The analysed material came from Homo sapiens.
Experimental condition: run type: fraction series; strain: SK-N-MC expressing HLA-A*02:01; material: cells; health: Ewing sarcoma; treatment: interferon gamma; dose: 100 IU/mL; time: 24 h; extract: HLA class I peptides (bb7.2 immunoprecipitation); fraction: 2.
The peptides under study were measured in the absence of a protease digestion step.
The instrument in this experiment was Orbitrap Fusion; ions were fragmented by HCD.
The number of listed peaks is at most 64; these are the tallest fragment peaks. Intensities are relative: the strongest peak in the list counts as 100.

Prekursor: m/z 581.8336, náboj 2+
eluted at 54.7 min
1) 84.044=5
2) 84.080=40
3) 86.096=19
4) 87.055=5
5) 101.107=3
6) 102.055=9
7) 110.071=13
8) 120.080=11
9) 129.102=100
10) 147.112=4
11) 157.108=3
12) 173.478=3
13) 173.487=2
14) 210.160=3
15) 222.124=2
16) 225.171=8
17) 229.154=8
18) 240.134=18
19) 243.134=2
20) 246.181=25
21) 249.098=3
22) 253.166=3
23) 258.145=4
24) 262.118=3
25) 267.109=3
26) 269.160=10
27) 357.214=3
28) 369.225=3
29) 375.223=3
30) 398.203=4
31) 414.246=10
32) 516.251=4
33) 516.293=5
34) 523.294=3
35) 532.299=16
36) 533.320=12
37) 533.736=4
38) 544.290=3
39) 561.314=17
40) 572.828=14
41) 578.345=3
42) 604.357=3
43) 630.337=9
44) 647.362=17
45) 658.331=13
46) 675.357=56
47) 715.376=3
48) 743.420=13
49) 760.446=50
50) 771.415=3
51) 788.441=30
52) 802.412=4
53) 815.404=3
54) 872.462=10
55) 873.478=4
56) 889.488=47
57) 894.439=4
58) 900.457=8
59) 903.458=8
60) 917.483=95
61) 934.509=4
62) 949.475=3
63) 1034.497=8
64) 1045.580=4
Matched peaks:
- 246.181: y2+ +KV
- 375.223: y3+ +E
- 414.246: b4+
- 561.314: b5+ +F
- 675.357: b6+ +N
- 788.441: b7+ +L
- 917.483: b8+ +E
- 1045.580: b9+ +K
- 523.294: b9++
- 229.154: y2-NH3+
- 357.214: y3-H2O+
- 253.166: b2-NH3+
- 544.290: b5-NH3+
- 658.331: b6-NH3+
- 771.415: b7-NH3+
- 900.457: b8-NH3+
- 533.320: a5+
- 647.362: a6+
- 760.446: a7+
- 889.488: a8+
- 572.828: prec-H2O++
- 240.134: internal EK-H2O
- 243.134: internal LE
- 258.145: internal EK
- 262.118: internal FN
- 84.044: immonium E-H2O
- 84.080: immonium K-NH3
- 86.096: immonium L/I
- 87.055: immonium N
- 101.107: immonium K
- 102.055: immonium E
- 120.080: immonium F
Best match: RLGSFNLEKV
Conf.: 99%
Mods: none; Molecular formula: C52H87N15O15; Monoisotopic mass: 1161.6506 Da; Precursor error: +1.8 ppm; Intensity explained: 67%; From protein: DNA repair protein XRCC4 (XRCC4, Q13426); Location: 107-116; Organism: Homo sapiens
Another precursor seems to contribute: KMTSFGIEHI/2 at m/z 581.80, with y2+ 269.160, y3+ 398.203, y6+ 715.376, y7+ 802.412, b8+ 894.439, y8+ 903.458, y9+ 1034.497